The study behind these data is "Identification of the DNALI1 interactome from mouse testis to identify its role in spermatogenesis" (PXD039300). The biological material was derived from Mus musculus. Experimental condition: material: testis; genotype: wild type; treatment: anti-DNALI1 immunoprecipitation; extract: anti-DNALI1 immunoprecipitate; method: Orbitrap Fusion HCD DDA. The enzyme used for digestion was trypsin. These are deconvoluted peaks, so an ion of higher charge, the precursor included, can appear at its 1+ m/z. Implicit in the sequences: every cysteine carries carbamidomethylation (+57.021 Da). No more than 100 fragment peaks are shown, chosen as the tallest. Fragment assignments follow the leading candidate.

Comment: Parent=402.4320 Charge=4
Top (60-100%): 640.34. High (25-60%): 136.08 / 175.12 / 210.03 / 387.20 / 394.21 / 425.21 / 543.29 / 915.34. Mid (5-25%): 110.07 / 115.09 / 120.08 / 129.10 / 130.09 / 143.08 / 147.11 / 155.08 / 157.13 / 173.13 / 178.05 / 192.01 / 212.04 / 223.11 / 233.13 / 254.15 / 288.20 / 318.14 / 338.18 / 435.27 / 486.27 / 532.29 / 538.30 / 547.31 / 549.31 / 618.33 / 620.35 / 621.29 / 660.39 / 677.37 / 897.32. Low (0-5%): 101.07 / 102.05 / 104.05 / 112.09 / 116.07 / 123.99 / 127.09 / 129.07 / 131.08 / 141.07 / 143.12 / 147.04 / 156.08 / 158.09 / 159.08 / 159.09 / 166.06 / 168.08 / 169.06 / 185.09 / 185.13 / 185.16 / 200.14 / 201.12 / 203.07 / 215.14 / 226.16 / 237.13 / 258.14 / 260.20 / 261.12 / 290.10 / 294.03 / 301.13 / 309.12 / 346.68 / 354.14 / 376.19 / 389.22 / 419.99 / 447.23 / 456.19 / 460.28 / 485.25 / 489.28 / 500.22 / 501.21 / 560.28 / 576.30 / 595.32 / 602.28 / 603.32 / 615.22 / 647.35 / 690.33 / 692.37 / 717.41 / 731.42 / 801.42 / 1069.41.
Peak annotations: 175.12 (y1), 338.18 (y2), 425.21 (y3), 538.30 (y4), 595.32 (y5), 692.37 (y6), 346.68 (y6++), 301.13 (b2), 915.34 (b8), 1069.41 (b10), 158.09 (y1-NH3), 897.32 (b8-H2O), 258.14 (GIS internal), 104.05 (M immonium), 110.07 (H immonium), 112.09 (R-NH3 immonium), 136.08 (Y immonium)
Suggested sequence: YHGHSMSDPGISYR
Reliability: 99%
Next best: n/a
Theoretical neutral mass: 1605.6994 Da
Error: -0.3 ppm
Bonds covered: 7 of 13
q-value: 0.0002
Protein: Pyruvate dehydrogenase E1 component subunit alpha, testis-specific form, mitochondrial (Pdha2, P35487)
Taxon: Mus musculus
Order not fixed by the main ion series: Y1-H2, G3-D8